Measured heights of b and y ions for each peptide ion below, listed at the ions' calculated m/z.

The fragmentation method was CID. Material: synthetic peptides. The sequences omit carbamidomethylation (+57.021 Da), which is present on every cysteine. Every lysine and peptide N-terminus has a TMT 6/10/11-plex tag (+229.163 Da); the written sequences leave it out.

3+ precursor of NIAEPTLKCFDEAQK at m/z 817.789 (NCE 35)
- 344.213 [18] b1
- 376.276 [12] y1
- 457.297 [16] b2
- 504.334 [6] y2
- 528.334 [17] b3
- 575.371 [15] y3
- 657.377 [44] b4
- 663.413 [23] b8^2
- 704.414 [59] y4
- 742.403 [11] y8^2
- 743.429 [11] b9^2
- 754.430 [4] b5
- 798.945 [6] y9^2
- 819.441 [1] y5
- 849.468 [2] y10^2
- 855.477 [2] b6
- 874.476 [100] b11^2
- 897.995 [99] y11^2
- 938.998 [18] b12^2
- 962.516 [14] y12^2
- 966.509 [6] y6
- 968.561 [4] b7
- 974.516 [10] b13^2
- 998.035 [43] y13^2
- 1038.545 [18] b14^2
- 1054.577 [18] y14^2
- 1126.540 [16] y7
- 1747.945 [2] b11
- 1794.982 [1] y11

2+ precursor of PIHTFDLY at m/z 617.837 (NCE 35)
- 295.165 [2] y2
- 339.710 [4] b4^2
- 413.245 [3] b5^2
- 440.307 [4] b2
- 454.729 [3] y7^2
- 470.758 [100] b6^2
- 527.300 [35] b7^2
- 557.261 [1] y4
- 577.366 [5] b3
- 678.414 [3] b4
- 795.367 [1] y6
- 825.482 [3] b5
- 940.509 [3] b6

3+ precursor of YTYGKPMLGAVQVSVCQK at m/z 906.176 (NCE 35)
- 376.276 [14] y1
- 393.234 [3] b1
- 475.271 [1] y6^2
- 494.281 [3] b2
- 504.334 [3] y2
- 536.316 [9] b5^2
- 539.300 [1] y7^2
- 584.842 [2] b6^2
- 588.834 [2] y8^2
- 624.353 [1] y9^2
- 650.362 [10] b7^2
- 652.863 [2] y10^2
- 657.345 [5] b3
- 664.365 [22] y3
- 706.904 [19] b8^2
- 709.405 [3] y11^2
- 714.366 [3] b4
- 735.415 [18] b9^2
- 763.433 [16] y4
- 770.934 [40] b10^2
- 820.468 [41] b11^2
- 823.452 [6] y13^2
- 850.465 [38] y5
- 884.497 [100] b12^2
- 934.031 [17] b13^2
- 949.534 [18] y6
- 977.547 [18] b14^2
- 1002.081 [4] y14^2
- 1027.081 [6] b15^2
- 1030.592 [4] y15^2
- 1071.624 [7] b5
- 1077.592 [17] y7
- 1107.097 [6] b16^2
- 1112.123 [3] y16^2
- 1162.647 [6] y17^2
- 1171.126 [5] b17^2
- 1176.661 [8] y8
- 1247.698 [6] y9
- 1299.717 [2] b7
- 1304.719 [8] y10
- 1417.803 [2] y11
- 1469.823 [1] b9
- 1540.860 [2] b10
- 1639.928 [3] b11
- 1645.897 [5] y13

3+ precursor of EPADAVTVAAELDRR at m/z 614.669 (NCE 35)
- 175.119 [10] y1
- 223.627 [27] y3^2
- 280.169 [29] y4^2
- 331.220 [73] y2
- 344.690 [6] y5^2
- 359.213 [35] b1
- 380.209 [6] y6^2
- 415.728 [15] y7^2
- 446.247 [23] y3
- 456.266 [15] b2
- 465.262 [12] y8^2
- 515.786 [23] y9^2
- 527.303 [12] b3
- 559.331 [21] y4
- 565.320 [17] y10^2
- 600.838 [60] y11^2
- 642.330 [88] b4
- 658.352 [6] y12^2
- 688.374 [4] y5
- 693.870 [4] y13^2
- 713.367 [63] b5
- 742.397 [92] y14^2
- 759.411 [10] y6
- 812.435 [67] b6
- 830.448 [8] y7
- 834.444 [100] b14^2
- 913.483 [25] b7
- 929.516 [6] y8
- 1012.551 [27] b8
- 1083.588 [12] b9
- 1154.625 [4] b10
- 1283.668 [10] b11
- 1396.752 [6] b12
- 1511.779 [52] b13

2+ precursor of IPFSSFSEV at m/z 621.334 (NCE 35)
- 247.129 [8] y2
- 334.161 [17] y3
- 343.254 [100] b1
- 440.307 [8] b2
- 481.229 [11] y4
- 568.261 [14] y5
- 587.375 [33] b3
- 655.293 [19] y6
- 674.407 [14] b4
- 761.440 [19] b5
- 899.415 [78] y8
- 908.508 [69] b6
- 995.540 [36] b7
- 1124.583 [11] b8

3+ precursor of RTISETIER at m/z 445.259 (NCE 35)
- 175.119 [35] y1
- 193.639 [3] b1^2
- 209.126 [2] y3^2
- 244.163 [4] b2^2
- 259.650 [1] y4^2
- 300.705 [3] b3^2
- 304.162 [7] y2
- 344.221 [9] b4^2
- 367.688 [4] y6^2
- 386.271 [8] b1
- 408.742 [20] b5^2
- 417.246 [18] y3
- 424.230 [22] y7^2
- 459.266 [14] b6^2
- 474.753 [3] y8^2
- 487.319 [4] b2
- 515.808 [22] b7^2
- 518.293 [21] y4
- 580.330 [100] b8^2
- 600.403 [3] b3
- 647.336 [8] y5
- 687.435 [2] b4
- 734.368 [7] y6
- 847.452 [2] y7
- 917.525 [2] b6
- 1030.609 [1] b7

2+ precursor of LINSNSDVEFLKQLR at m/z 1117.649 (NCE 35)
- 343.254 [15] b1
- 416.262 [4] y3
- 456.338 [21] b2
- 570.381 [15] b3
- 631.395 [13] y8^2
- 657.413 [8] b4
- 688.909 [1] y9^2
- 732.425 [1] y10^2
- 771.456 [13] b5
- 773.519 [16] y4
- 789.446 [3] y11^2
- 832.962 [7] y12^2
- 858.488 [8] b6
- 886.604 [9] y5
- 889.984 [6] y13^2
- 910.022 [8] b12^2
- 946.526 [17] y14^2
- 973.515 [100] b7
- 1030.593 [16] b14^2
- 1033.672 [38] y6
- 1072.584 [15] b8
- 1162.715 [17] y7
- 1201.626 [28] b9
- 1261.783 [97] y8
- 1348.695 [9] b10
- 1376.810 [9] y9
- 1461.779 [8] b11
- 1463.842 [16] y10
- 1577.885 [9] y11
- 1664.917 [14] y12
- 1778.960 [24] y13
- 1819.037 [4] b12
- 1892.044 [19] y14
- 1947.095 [3] b13

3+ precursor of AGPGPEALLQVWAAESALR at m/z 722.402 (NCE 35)
- 288.203 [25] y2
- 301.207 [5] b1
- 358.229 [3] b2
- 359.240 [36] y3
- 446.272 [54] y4
- 452.238 [3] y8^2
- 455.282 [3] b3
- 501.772 [5] y9^2
- 512.303 [8] b4
- 565.801 [12] y10^2
- 575.315 [42] y5
- 609.356 [20] b5
- 622.343 [10] y11^2
- 646.352 [59] y6
- 717.389 [15] y7
- 738.398 [7] b6
- 778.925 [5] y14^2
- 809.435 [14] b7
- 827.452 [2] y15^2
- 903.468 [100] y8
- 904.489 [54] y17^2
- 922.520 [24] b8
- 932.999 [3] y18^2
- 1002.537 [19] y9
- 1035.604 [15] b9
- 1130.595 [14] y10
- 1163.662 [12] b10
- 1243.679 [5] y11
- 1262.731 [17] b11
- 1448.810 [3] b12

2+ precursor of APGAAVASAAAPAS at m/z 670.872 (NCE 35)
- 274.140 [38] y3
- 301.207 [3] b1
- 345.177 [8] y4
- 416.214 [2] y5
- 487.251 [1] y6
- 574.283 [3] y7
- 597.356 [5] b5
- 645.320 [2] y8
- 696.424 [3] b6
- 767.461 [4] b7
- 854.493 [2] b8
- 925.530 [5] b9
- 996.568 [16] b10
- 1040.537 [5] y13
- 1067.605 [100] b11

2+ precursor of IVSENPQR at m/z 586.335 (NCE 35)
- 175.119 [9] y1
- 343.254 [36] b1
- 365.678 [5] y6^2
- 400.230 [22] y3
- 442.323 [30] b2
- 514.273 [100] y4
- 529.355 [12] b3
- 643.316 [5] y5
- 658.397 [62] b4
- 730.348 [20] y6
- 772.440 [64] b5
- 829.416 [71] y7
- 869.493 [6] b6
- 997.552 [23] b7

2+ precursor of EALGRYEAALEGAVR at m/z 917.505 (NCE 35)
- 345.224 [2] y3
- 359.213 [7] b1
- 402.246 [33] y4
- 430.250 [10] b2
- 524.785 [3] b7^2
- 531.289 [3] y5
- 543.334 [9] b3
- 560.303 [4] b8^2
- 595.822 [8] b9^2
- 600.355 [5] b4
- 617.831 [4] y11^2
- 644.373 [4] y6
- 646.341 [4] y12^2
- 652.364 [8] b10^2
- 702.883 [5] y13^2
- 715.410 [8] y7
- 716.885 [23] b11^2
- 738.402 [100] y14^2
- 745.396 [38] b12^2
- 756.457 [12] b5
- 780.915 [42] b13^2
- 786.447 [43] y8
- 830.449 [40] b14^2
- 919.520 [2] b6
- 1048.562 [28] b7
- 1078.553 [19] y10
- 1119.600 [3] b8
- 1190.637 [5] b9
- 1234.654 [2] y11
- 1291.675 [2] y12
- 1303.721 [6] b10
- 1404.759 [8] y13
- 1432.763 [38] b11
- 1475.797 [3] y14
- 1489.785 [3] b12
- 1560.822 [6] b13
- 1659.890 [21] b14

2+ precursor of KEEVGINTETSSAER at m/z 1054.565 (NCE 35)
- 375.199 [2] y3
- 462.231 [4] y4
- 497.725 [1] y9^2
- 549.263 [11] y5
- 587.428 [55] b1
- 614.869 [15] b7^2
- 632.312 [6] y12^2
- 650.310 [61] y6
- 665.393 [8] b8^2
- 716.471 [54] b2
- 729.914 [26] b9^2
- 761.355 [5] y14^2
- 779.353 [14] y7
- 780.438 [18] b10^2
- 823.954 [10] b11^2
- 845.513 [100] b3
- 867.470 [10] b12^2
- 880.401 [23] y8
- 902.988 [8] b13^2
- 944.582 [60] b4
- 967.510 [47] b14^2
- 994.444 [47] y9
- 1001.603 [47] b5
- 1107.528 [13] y10
- 1114.687 [43] b6
- 1164.549 [86] y11
- 1228.730 [28] b7
- 1263.618 [69] y12
- 1329.778 [9] b8
- 1392.660 [46] y13
- 1458.820 [57] b9
- 1521.703 [51] y14
- 1559.868 [9] b10
- 1646.900 [4] b11
- 1733.932 [4] b12
- 1804.969 [4] b13
- 1934.012 [49] b14

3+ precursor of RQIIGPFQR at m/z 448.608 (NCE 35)
- 175.119 [22] y1
- 193.639 [11] b1^2
- 225.627 [3] y3^2
- 257.669 [27] b2^2
- 274.153 [17] y4^2
- 302.664 [5] y5^2
- 303.178 [10] y2
- 314.211 [19] b3^2
- 359.206 [6] y6^2
- 370.753 [35] b4^2
- 386.271 [17] b1
- 399.263 [76] b5^2
- 415.748 [6] y7^2
- 479.777 [2] y8^2
- 514.330 [6] b2
- 521.324 [55] b7^2
- 547.299 [35] y4
- 585.353 [100] b8^2
- 604.320 [76] y5
- 627.414 [7] b3
- 717.404 [18] y6
- 740.498 [4] b4
- 797.519 [3] b5
- 830.488 [10] y7
- 958.547 [3] y8
- 1041.641 [3] b7

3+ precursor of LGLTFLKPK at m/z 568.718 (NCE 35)
- 188.642 [3] y1^2
- 343.254 [12] b1
- 376.276 [10] y1
- 400.276 [5] b2
- 415.797 [11] y3^2
- 472.339 [16] y4^2
- 473.328 [90] y2
- 513.360 [11] b3
- 545.873 [14] y5^2
- 596.397 [18] y6^2
- 614.407 [8] b4
- 616.413 [100] b7^2
- 652.939 [7] y7^2
- 664.939 [4] b8^2
- 681.450 [49] y8^2
- 761.476 [10] b5
- 830.586 [7] y3
- 874.560 [7] b6
- 943.670 [3] y4
- 1090.739 [1] y5
- 1191.786 [1] y6
- 1231.818 [1] b7